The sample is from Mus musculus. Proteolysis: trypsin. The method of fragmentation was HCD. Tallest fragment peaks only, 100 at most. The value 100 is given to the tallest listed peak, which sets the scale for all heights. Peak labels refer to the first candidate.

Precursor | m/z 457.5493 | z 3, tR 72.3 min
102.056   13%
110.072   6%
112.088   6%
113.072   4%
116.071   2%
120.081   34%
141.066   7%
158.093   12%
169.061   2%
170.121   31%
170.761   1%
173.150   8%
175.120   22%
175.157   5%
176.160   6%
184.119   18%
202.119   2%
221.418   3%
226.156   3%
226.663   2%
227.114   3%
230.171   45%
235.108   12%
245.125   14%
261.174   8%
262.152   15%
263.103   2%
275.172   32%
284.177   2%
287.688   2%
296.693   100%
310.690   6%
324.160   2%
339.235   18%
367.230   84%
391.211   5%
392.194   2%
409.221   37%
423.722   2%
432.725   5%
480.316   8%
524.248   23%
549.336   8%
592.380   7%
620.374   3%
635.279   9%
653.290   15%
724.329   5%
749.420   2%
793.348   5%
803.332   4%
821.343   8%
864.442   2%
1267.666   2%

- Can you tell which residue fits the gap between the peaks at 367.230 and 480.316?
  Gap of 113.086 observed, consistent with residue mass 113.084 for leucine or isoleucine (L/I).

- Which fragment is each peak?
  y1 +R at 175.120 | y2 +S at 262.152 | y3 +F at 409.221 | y4 +D at 524.248 | y5 +E at 653.290 | y6 +A at 724.329 | b1 +(tmt)-H at 367.230 | b1^2 at 184.119 | b2 +L at 480.316 | b3^2 +S(ph) at 324.160 | y1-NH3 at 158.093 | y2-NH3 at 245.125 | y3-H2O at 391.211 | y3-NH3 at 392.194 | y5-H2O at 635.279 | y7-H3PO4 at 793.348 | b3-H3PO4 at 549.336 | b3-H3PO4^2 at 275.172 | b4-H3PO4 at 620.374 | b4-H3PO4^2 at 310.690 | b5-H3PO4 at 749.420 | b6-H3PO4 at 864.442 | b6-H3PO4^2 at 432.725 | a1 at 339.235 | int(FS) at 235.108 | int(DF) at 263.103 | immonium E at 102.056 | immonium H at 110.072 | immonium R-NH3 at 112.088 | immonium F at 120.081 | whole tag at 230.171

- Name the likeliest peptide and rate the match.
  (tmt)-HLS(ph)AEDFSR
ID confidence: 99%

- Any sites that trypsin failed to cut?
  Count: 0.

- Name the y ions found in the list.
  y1, y2, y3, y4, y5 and y6.

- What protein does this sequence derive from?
  Dematin (Dmtn, Q9WV69), residues 370 to 378.